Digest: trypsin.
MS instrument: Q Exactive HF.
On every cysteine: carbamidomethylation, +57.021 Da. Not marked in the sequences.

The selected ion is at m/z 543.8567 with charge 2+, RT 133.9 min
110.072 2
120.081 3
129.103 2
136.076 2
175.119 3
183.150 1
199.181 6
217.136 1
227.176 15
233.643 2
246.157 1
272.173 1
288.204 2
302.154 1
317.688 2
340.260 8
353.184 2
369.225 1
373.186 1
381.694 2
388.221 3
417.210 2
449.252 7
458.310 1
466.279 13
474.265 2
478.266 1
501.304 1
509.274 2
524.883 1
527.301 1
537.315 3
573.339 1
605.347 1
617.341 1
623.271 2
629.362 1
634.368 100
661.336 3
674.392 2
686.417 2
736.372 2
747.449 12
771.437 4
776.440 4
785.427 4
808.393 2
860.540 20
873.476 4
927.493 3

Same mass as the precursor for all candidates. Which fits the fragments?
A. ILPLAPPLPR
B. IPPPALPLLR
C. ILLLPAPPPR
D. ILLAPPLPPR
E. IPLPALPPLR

Answer C: ILLLPAPPPR. The counts of b and y ions that match are 4 for A, 3 for B, 11 for C, 7 for D and 2 for E.

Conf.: 99%
Assigned peaks: 175.119: y1, 199.181: a2, 227.176: b2, 272.173: y2, 317.688: y6(2+), 340.260: b3, 369.225: y3, 449.252: y4-NH3, 466.279: y4, 537.315: y5, 617.341: y6-NH3, 634.368: y6, 747.449: y7, 860.540: y8